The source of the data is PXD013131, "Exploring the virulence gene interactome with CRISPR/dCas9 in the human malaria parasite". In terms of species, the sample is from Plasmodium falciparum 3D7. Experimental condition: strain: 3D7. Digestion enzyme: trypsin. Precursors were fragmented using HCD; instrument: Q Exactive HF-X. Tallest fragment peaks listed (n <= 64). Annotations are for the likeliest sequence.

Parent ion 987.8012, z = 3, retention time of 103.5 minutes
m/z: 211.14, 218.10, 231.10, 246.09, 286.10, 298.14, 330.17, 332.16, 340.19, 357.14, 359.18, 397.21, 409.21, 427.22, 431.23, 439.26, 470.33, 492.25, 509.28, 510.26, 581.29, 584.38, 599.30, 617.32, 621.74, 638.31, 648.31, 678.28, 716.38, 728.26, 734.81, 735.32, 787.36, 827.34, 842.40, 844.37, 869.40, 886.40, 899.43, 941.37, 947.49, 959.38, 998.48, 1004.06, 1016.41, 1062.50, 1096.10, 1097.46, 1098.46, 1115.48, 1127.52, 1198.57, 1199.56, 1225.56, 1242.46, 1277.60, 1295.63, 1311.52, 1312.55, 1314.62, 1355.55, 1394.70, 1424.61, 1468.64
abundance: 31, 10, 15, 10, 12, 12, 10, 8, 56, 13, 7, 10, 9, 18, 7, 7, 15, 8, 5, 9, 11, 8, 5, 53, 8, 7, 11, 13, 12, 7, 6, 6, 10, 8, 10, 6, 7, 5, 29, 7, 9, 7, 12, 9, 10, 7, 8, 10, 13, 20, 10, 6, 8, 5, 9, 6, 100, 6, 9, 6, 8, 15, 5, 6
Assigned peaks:
- y5, 509.28
- y6 +E, 638.31
- y8 +GF, 842.40
- y9 +G, 899.43
- y10 +V, 998.48
- y11 +E, 1127.52
- y12 +A, 1198.57
- y13 +P, 1295.63
- y13++, 648.31
- y14 +V, 1394.70
- b2 +NM, 246.09
- b3 +I, 359.18
- b12, 1242.46
- b13 +L, 1355.55
- b14 +L, 1468.64
- y5-NH3, 492.25
- y13-H2O, 1277.60
- b9-H2O, 886.40
- a2, 218.10
- internal PAE, 298.14
- internal VPAE, 397.21
Possible identities:
1. NMITGTSQADVALLVVPAEVGGFEGAFSK with an iron(III) ion in place of three protons (+52.911 Da) (unlocalised), probable
Protein's organism: Plasmodium falciparum